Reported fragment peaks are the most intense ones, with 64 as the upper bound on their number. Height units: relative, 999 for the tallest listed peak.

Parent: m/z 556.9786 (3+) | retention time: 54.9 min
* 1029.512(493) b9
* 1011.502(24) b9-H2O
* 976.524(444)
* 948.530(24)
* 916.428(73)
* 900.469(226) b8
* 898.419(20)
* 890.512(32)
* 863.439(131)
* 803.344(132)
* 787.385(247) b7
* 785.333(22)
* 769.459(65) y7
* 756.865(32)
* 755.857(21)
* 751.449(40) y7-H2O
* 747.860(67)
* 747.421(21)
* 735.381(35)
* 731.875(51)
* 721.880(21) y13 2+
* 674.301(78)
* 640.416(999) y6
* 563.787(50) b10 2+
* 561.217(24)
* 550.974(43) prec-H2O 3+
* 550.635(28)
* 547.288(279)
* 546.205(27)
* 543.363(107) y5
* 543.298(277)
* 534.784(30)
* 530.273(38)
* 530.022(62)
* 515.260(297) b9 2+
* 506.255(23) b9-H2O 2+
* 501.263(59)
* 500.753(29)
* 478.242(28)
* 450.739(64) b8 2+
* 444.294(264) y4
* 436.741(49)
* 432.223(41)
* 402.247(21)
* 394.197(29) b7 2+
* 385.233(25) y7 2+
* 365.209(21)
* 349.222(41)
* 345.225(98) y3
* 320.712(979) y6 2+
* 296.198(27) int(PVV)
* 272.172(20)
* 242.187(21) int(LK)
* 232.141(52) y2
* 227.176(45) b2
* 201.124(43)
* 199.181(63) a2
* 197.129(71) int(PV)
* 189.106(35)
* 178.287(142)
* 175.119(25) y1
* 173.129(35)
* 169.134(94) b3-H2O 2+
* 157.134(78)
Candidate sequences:
* ILKSDDDLEPVVIGR (99%)
Formula: C73H125N19O25
Calculated monoisotopic mass: 1667.9094 Da
Bond coverage: 9 of 14
Source protein: Protein ElaA (elaA, P0AEH3)
Protein positions: 65-79
Taxon: Escherichia coli

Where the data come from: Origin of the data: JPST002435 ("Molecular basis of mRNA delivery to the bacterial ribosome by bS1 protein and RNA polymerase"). Origin (species): Escherichia coli. The sample: fraction: peptide SEC fraction 9. Digestion: trypsin. Fragmentation: HCD; instrument: Orbitrap Fusion Lumos.